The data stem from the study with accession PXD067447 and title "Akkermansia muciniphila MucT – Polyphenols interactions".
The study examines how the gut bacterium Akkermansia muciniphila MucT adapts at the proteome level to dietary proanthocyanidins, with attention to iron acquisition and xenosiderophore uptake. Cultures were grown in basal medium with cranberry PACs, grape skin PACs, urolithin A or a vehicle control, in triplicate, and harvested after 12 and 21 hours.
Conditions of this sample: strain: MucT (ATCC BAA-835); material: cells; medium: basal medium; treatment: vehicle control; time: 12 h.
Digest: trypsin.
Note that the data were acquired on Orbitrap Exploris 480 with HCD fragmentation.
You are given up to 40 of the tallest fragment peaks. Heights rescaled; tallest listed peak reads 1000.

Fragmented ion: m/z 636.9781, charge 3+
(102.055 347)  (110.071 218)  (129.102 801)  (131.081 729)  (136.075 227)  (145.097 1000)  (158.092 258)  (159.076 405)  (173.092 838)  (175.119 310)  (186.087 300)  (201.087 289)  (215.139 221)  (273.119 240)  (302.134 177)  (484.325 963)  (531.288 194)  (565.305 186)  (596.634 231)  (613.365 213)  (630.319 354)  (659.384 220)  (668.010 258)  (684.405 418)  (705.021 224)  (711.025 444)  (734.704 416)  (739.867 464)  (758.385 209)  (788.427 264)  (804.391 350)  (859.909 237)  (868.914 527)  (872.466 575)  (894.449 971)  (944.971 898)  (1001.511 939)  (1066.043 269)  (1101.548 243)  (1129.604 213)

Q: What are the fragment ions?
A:
102.055 E immonium
136.075 Y immonium
145.097 a2
158.092 y1-NH3
173.092 b2
175.119 y1
201.087 internal AE
302.134 b3
484.325 y4
565.305 y10²⁺
613.365 y5
684.405 y6
739.867 y13²⁺
804.391 y14²⁺
859.909 y15-H2O²⁺
868.914 y15²⁺
872.466 y8
1001.511 y9
1129.604 y10

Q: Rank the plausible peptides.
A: TAEEGYEKEGMAEPLVR
Certainty: strong
Apparently also in the isolation window: SANAAEITPSRSSNEELEKELNR, charge 4, m/z 637.07; its peaks: b2 159.076, b3 273.119, y4 531.288, y5 659.384, y6 788.427